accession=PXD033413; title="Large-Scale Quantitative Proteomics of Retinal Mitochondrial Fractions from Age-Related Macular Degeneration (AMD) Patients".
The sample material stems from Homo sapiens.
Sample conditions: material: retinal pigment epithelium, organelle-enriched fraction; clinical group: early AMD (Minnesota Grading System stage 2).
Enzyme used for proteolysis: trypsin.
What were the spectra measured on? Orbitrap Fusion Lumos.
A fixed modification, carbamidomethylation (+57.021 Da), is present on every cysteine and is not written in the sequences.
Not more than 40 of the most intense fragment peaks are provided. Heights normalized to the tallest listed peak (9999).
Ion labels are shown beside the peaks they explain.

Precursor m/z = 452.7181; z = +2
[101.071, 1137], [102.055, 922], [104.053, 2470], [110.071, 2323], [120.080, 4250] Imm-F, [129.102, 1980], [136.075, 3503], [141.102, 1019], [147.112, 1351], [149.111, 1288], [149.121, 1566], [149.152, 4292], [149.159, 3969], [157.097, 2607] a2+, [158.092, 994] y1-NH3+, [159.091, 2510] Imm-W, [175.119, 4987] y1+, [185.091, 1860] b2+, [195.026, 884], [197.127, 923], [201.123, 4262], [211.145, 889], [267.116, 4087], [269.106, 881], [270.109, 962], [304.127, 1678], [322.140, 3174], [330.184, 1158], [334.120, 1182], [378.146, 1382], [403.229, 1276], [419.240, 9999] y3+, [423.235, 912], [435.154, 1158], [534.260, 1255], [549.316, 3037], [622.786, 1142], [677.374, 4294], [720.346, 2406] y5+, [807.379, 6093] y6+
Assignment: PSWDPFR
Probability: 0.98
Modified residues: none
Calculated monoisotopic mass: 903.4239 Da
Precursor error: -2.5 ppm
Matched intensity: 37%
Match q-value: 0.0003
Termini: one end was not made by the enzyme